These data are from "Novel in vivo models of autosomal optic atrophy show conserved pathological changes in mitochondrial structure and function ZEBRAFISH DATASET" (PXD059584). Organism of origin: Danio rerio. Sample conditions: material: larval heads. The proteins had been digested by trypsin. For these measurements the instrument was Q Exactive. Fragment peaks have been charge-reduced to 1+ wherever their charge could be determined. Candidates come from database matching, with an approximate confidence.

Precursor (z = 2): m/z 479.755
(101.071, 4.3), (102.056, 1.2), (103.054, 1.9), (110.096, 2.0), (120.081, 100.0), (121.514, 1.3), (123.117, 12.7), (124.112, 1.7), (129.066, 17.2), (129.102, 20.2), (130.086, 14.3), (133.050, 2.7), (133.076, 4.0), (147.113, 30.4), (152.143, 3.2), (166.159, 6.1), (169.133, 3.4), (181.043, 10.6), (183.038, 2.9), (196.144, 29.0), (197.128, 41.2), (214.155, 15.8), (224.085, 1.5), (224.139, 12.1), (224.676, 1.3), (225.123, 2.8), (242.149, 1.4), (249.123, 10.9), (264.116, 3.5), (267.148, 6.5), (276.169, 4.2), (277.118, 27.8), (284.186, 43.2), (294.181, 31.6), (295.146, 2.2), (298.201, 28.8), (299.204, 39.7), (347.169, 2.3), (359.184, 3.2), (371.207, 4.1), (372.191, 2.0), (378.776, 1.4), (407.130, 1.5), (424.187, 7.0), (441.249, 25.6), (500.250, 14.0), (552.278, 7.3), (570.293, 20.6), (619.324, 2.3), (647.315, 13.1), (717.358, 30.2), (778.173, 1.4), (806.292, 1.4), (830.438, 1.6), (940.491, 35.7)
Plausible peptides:
* QIFEFFK	secure, 99%
Modified residues: none
Molecular formula: C49H67N9O11
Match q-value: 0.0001
From protein: RNA binding motif protein 12 (rbm12, Q6XLI5)
Position in protein: 439-445
Species: Danio rerio
Order not shown by the fragments: none
Peak assignments: a1 at 101.071, imm E at 102.056, imm F at 120.081, y1-H2O at 129.102, y1-NH3 at 130.086, y1 at 147.113, a2 at 214.155, b2-H2O at 224.139, b2-NH3 at 225.123, b2 at 242.149, internal FE-CO at 249.123, internal FF-CO at 267.148, y2-H2O at 276.169, internal FE at 277.118, y2 at 294.181, internal FF at 295.146, y5++ at 359.184, b3-H2O at 371.207, b3-NH3 at 372.191, internal FEF at 424.187, y3 at 441.249, b4-H2O at 500.250, y4-H2O at 552.278, y4 at 570.293, b5-H2O at 647.315, y5 at 717.358, y6 at 830.438